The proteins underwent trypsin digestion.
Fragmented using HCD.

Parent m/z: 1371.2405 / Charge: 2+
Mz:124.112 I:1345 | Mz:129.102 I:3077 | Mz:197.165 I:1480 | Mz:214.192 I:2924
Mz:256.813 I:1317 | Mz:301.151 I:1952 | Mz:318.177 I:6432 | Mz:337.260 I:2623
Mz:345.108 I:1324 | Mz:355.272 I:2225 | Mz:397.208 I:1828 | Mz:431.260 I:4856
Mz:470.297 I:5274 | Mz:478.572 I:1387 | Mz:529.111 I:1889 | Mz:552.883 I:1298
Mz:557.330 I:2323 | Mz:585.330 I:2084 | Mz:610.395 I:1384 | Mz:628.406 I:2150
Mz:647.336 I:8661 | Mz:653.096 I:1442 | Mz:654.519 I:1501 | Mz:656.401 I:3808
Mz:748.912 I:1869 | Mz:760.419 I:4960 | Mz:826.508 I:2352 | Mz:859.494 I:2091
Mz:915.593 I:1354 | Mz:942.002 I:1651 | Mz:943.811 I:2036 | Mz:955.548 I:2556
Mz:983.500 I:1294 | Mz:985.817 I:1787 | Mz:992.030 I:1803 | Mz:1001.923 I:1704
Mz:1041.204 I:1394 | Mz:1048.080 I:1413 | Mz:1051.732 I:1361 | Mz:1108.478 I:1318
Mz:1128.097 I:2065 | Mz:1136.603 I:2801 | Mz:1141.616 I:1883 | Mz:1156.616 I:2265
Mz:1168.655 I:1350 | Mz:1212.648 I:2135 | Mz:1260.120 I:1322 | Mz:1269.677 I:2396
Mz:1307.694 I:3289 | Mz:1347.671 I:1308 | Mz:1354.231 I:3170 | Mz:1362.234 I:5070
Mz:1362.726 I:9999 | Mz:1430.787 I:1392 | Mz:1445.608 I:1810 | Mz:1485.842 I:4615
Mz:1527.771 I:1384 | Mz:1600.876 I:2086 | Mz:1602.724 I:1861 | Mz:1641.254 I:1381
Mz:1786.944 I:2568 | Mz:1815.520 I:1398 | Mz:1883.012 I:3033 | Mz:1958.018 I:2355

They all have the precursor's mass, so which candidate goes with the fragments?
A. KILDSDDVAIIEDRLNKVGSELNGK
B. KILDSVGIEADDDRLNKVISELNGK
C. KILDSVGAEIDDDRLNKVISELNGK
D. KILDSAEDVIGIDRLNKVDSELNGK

Answer: B

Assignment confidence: very strong, 99%
Annotation:
1362.73 precursor-NH3++
647.34 y6
318.18 y3
470.30 b4
1362.23 precursor-H2O++
760.42 y7
431.26 y4
1485.84 y13
656.40 b6
129.10 y1-H2O
1883.01 b17
214.19 a2
1136.60 y21++
337.26 b3-H2O
1786.94 y16
955.55 b9
1269.68 b23++
826.51 b8
557.33 b5
355.27 b3
628.41 a6
1212.65 b22++
859.49 y8
1600.88 y14
1128.10 y21-NH3++
301.15 y3-NH3
1141.62 b11
942.00 b17++
1048.08 b19++
1527.77 b14